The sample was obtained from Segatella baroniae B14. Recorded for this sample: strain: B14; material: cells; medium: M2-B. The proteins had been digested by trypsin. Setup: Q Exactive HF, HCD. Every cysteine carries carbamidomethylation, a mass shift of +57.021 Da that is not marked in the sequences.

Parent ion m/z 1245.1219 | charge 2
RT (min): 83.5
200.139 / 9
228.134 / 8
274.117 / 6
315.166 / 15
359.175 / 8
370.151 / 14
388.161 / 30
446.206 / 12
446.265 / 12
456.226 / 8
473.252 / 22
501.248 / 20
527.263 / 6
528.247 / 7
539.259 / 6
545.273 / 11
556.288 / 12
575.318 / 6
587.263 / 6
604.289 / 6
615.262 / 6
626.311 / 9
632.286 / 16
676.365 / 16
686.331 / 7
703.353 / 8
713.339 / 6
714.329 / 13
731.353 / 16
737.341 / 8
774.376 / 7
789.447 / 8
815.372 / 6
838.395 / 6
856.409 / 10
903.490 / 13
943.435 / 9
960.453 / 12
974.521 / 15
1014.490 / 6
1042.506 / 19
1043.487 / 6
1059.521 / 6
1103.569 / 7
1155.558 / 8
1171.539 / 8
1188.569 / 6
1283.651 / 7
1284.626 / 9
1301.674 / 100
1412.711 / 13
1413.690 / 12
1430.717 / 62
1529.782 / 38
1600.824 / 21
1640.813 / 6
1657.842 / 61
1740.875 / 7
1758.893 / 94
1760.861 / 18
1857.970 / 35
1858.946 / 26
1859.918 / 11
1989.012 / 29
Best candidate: WSNIMVTGAVEPTEANLTEWIK (prob. 0.99)
PTMs: none; Formula: C112H173N27O35S; Calculated mass: 2488.2308 Da; Intensity explained: 82%; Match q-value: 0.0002; Protein's organism: Segatella baroniae; Measured neutral mass: 2488.229 Da; Order not fixed by the main ion series: W1-S2, P12-T13, E19-K22
Peak identities: {"internal NI-CO": 200.139, "internal NI": 228.134, "b2": 274.117, "internal SNI": 315.166, "internal NIM": 359.175, "b3-H2O": 370.151, "b3": 388.161, "internal SNIM": 446.206, "a4": 473.252, "b4": 501.248, "y4": 575.318, "a5": 604.289, "b5-NH3": 615.262, "internal PTEANL": 626.311, "b5": 632.286, "y5": 676.365, "b6-H2O": 713.339, "b6-NH3": 714.329, "b6": 731.353, "y6": 789.447, "b7-NH3": 815.372, "y7": 903.490, "b9-NH3": 943.435, "b9": 960.453, "y8": 974.521, "b10-NH3": 1042.506, "b10": 1059.521, "y9": 1103.569, "b11-NH3": 1171.539, "b11": 1188.569, "y11-H2O": 1283.651, "y11-NH3": 1284.626, "y11": 1301.674, "y12-H2O": 1412.711, "y12-NH3": 1413.690, "y12": 1430.717, "y13": 1529.782, "y14": 1600.824, "y15-NH3": 1640.813, "y15": 1657.842, "y16-H2O": 1740.875, "y16": 1758.893, "y17": 1857.970, "y18": 1989.012}